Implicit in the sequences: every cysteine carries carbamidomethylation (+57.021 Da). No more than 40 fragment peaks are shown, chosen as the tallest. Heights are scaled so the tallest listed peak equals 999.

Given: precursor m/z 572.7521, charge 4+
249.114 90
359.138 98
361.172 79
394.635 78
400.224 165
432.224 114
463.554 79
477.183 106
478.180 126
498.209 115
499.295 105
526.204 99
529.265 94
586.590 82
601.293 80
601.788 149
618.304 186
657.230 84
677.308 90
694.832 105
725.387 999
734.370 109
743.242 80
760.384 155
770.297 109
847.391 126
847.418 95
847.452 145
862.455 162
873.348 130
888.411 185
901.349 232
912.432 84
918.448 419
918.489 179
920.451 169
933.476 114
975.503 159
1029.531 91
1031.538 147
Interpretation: MMNHCNLWDSHHPEVPQR
Certainty: fairly confident
Mods: only the fixed ones; Calculated monoisotopic mass: 2286.9833 Da; Protein: Protein deacetylase HDAC6 (HDAC6, Q9UBN7); Location: 489-506; Taxon: Homo sapiens; Order not shown by the fragments: M1-N6, D9-H11, P13-E14, P16-R18
Peak labels: 400.224: y3 +PQR | 499.295: y4 +V | 725.387: y6 +PE | 862.455: y7 +H | 601.293: y10²⁺ +DSH | 394.635: b6²⁺ | 901.349: b7 +L | 873.348: a7 | 477.183: int DSHH | 526.204: int WDSH

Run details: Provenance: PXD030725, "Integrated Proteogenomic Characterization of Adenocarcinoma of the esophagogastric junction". Taxonomy: Homo sapiens. Tissue ground under liquid nitrogen, lysed, TCA precipitated, trypsin digested; phosphopeptides enriched by IMAC; nanoElute reversed-phase gradient, timsTOF Pro in PASEF mode. Recorded for this sample: material: esophagogastric junction tissue. Digestion was done with trypsin.